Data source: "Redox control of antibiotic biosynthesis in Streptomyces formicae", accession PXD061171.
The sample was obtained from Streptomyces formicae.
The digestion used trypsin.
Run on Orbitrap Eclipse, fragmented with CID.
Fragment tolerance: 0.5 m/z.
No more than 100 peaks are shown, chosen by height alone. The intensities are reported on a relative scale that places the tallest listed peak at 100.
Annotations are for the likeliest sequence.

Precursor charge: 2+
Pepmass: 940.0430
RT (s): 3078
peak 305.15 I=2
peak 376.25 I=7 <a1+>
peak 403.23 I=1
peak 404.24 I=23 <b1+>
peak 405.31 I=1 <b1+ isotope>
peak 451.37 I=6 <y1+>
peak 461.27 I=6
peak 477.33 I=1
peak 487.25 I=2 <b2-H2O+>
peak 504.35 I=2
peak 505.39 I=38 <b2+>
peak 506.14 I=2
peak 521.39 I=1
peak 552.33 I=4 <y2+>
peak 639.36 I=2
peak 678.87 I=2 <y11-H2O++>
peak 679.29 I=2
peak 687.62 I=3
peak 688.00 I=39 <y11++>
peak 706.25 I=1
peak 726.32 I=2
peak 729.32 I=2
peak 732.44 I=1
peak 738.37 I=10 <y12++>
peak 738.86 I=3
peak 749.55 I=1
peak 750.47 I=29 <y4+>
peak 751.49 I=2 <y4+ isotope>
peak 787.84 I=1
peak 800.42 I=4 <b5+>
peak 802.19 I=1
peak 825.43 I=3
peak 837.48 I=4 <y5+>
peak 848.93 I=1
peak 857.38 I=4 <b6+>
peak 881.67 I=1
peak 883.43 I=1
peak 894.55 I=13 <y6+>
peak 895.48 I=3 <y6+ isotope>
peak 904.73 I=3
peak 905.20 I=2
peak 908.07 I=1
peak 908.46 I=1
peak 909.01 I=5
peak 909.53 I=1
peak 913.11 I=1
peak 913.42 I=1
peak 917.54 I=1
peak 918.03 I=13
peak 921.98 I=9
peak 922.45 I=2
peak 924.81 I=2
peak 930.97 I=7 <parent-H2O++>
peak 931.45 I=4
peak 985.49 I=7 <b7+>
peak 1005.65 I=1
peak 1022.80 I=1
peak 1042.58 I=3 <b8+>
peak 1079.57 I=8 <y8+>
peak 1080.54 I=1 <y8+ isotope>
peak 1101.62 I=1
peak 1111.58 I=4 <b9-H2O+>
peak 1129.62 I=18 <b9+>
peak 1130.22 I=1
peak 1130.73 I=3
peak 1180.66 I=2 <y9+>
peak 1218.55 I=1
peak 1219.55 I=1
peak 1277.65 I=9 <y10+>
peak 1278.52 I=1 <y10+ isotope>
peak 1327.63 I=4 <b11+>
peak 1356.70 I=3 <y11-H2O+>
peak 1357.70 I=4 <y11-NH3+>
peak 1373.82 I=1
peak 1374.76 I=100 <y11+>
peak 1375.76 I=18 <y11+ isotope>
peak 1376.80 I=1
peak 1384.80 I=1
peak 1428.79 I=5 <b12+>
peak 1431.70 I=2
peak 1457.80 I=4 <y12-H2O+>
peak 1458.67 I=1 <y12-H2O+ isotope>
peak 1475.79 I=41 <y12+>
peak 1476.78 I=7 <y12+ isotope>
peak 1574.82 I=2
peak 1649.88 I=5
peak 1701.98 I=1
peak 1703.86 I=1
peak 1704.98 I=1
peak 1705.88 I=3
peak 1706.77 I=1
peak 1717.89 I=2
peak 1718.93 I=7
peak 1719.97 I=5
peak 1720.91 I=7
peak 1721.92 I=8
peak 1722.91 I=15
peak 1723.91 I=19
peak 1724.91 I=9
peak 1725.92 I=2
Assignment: (tmtpro)-VTPPTGQGSPTTK(tmtpro) - high, 99%
Modifications: a TMTpro tag on the N-terminus and a TMTpro tag on K13; Formula: C70[13C]14H141N17[15N]4O26; Error: +0.4 ppm; Bonds covered: 11 of 12; Source protein: Amine oxidase (KY5_6313, A0A291QHY4); Species: Streptomyces formicae; Neutral mass: 1878.071 Da; Order not shown by the fragments: P10-T11